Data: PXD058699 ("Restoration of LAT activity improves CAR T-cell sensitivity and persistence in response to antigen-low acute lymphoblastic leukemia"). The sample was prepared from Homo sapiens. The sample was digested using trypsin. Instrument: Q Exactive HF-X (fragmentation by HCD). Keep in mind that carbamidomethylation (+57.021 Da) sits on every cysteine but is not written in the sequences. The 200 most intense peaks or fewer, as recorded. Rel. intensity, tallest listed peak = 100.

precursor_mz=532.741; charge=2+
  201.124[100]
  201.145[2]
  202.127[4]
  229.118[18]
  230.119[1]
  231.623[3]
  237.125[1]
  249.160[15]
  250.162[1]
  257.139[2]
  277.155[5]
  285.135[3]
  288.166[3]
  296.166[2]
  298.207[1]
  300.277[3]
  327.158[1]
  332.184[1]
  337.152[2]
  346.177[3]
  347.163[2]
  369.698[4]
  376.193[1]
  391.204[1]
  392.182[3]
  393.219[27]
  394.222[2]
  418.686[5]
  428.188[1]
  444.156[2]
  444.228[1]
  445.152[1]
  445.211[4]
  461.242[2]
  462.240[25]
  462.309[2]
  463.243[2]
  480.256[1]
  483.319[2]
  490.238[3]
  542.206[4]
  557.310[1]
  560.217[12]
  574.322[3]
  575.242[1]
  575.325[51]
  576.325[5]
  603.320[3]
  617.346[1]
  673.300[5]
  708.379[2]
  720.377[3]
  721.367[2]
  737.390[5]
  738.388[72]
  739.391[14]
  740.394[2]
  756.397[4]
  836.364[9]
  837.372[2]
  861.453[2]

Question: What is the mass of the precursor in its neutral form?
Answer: In daltons, 1063.467, from (m/z − 1.00728) × 2.

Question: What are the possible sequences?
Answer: DIYLS(ph)PDR(+6), probability 99%

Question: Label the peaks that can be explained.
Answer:
201.12	a2+
738.39	y6-H3PO4+
575.33	y5-H3PO4+
393.22	y3+
462.24	y4-H3PO4+
229.12	b2+
249.16	internal-IY-CO
739.39	y6-H3PO4+ M+1
560.22	y4+
836.36	y6+
418.69	y6++
277.16	internal-IY
673.30	y5+
576.33	y5-H3PO4+ M+1
202.13	a2+ M+1
369.70	y6-H3PO4++
542.21	y4-H2O+
392.18	b3+
288.17	y5-H3PO4++
231.62	y4-H3PO4++
463.24	y4-H3PO4+ M+1
394.22	y3+ M+1
837.37	y6+ M+1
444.16	internal-YLS(ph)
296.17	y2+
740.39	y6-H3PO4+ M+2
337.15	y5++
250.16	internal-IY-CO M+1
376.19	y3-NH3+
230.12	b2+ M+1

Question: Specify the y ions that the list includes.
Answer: y2, y3, y4, y5 and y6.

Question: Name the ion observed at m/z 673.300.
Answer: You are looking at y5+ at m/z 673.300, which corresponds to the last 5 residues (LSPDR), charge 1+.